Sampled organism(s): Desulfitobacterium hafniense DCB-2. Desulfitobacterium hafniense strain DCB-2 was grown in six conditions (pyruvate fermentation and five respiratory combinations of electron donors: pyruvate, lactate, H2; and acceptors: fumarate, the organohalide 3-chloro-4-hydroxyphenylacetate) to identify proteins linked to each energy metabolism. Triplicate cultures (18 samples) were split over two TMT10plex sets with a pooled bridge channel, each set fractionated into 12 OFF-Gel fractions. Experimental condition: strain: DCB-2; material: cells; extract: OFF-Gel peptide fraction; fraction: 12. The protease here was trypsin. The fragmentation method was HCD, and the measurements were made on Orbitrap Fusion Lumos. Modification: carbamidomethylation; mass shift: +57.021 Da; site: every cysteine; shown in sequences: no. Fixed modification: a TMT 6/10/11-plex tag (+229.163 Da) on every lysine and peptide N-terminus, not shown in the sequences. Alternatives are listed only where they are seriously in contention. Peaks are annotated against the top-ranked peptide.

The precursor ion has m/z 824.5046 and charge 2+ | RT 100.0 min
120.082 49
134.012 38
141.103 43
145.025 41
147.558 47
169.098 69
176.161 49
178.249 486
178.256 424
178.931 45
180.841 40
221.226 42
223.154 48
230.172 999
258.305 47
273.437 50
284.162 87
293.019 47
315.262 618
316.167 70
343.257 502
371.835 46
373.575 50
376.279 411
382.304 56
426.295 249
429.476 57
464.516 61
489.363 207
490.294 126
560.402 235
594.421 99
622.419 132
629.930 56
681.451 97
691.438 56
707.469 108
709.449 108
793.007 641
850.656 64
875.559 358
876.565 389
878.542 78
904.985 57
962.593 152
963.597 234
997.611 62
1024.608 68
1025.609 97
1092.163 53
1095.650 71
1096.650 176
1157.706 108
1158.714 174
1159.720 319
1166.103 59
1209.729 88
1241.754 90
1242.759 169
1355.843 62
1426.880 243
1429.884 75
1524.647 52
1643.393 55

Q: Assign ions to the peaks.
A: 376.279 = y_1 +K, 489.363 = y_2 +I, 560.402 = y_3 +A, 707.469 = y_4 +F, 875.559 = y_6 +PA, 962.593 = y_7 +S, 1158.714 = y_9 +PV, 343.257 = b_1 +I, 490.294 = b_2 +M[Oxidation], 1241.754 = y_10-64, 426.295 = b_2-64, 622.419 = b_4-64, 709.449 = b_5-64, 1024.608 = b_8-64, 1095.650 = b_9-64, 315.262 = a_1, 284.162 = int. PVS, 316.167 = int. PAF, 120.082 = F immonium, 230.172 = intact tag, 876.565 = y_6 isotope

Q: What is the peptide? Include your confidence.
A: IM[Oxidation]PVSPAFAIK (0.99)

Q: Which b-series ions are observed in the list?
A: b1 and b2.

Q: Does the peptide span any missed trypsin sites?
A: Count: 0.